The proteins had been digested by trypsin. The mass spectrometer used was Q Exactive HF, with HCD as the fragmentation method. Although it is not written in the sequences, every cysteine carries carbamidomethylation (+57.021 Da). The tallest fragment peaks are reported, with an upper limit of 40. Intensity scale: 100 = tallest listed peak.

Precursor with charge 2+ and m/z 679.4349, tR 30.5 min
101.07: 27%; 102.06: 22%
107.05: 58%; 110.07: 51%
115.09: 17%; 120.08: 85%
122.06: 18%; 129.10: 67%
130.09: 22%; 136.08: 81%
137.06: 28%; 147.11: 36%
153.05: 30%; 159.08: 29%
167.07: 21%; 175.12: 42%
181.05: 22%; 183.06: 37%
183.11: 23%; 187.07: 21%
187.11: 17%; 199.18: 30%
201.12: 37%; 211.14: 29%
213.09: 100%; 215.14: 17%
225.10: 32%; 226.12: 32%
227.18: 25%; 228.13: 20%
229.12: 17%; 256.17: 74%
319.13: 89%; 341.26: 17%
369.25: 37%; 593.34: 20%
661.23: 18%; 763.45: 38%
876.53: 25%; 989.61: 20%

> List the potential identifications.
AAIILIGLGFNKK, probability 0.99

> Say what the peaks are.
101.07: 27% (unknown); 102.06: 22% (unknown)
107.05: 58% (unknown); 110.07: 51% (unknown)
115.09: 17% (a2); 120.08: 85% (imm F)
122.06: 18% (unknown); 129.10: 67% (y1-H2O)
130.09: 22% (y1-NH3); 136.08: 81% (unknown)
137.06: 28% (unknown); 147.11: 36% (y1)
153.05: 30% (unknown); 159.08: 29% (unknown)
167.07: 21% (unknown); 175.12: 42% (unknown)
181.05: 22% (unknown); 183.06: 37% (unknown)
183.11: 23% (unknown); 187.07: 21% (unknown)
187.11: 17% (unknown); 199.18: 30% (unknown)
201.12: 37% (unknown); 211.14: 29% (unknown)
213.09: 100% (unknown); 215.14: 17% (unknown)
225.10: 32% (unknown); 226.12: 32% (unknown)
227.18: 25% (unknown); 228.13: 20% (internal GLG)
229.12: 17% (unknown); 256.17: 74% (b3)
319.13: 89% (unknown); 341.26: 17% (a4)
369.25: 37% (b4); 593.34: 20% (y5)
661.23: 18% (unknown); 763.45: 38% (y7)
876.53: 25% (y8); 989.61: 20% (y9)

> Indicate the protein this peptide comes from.
ABC transporter ATP-binding protein ARB1 (ARB1, P40024), residues 206 to 218.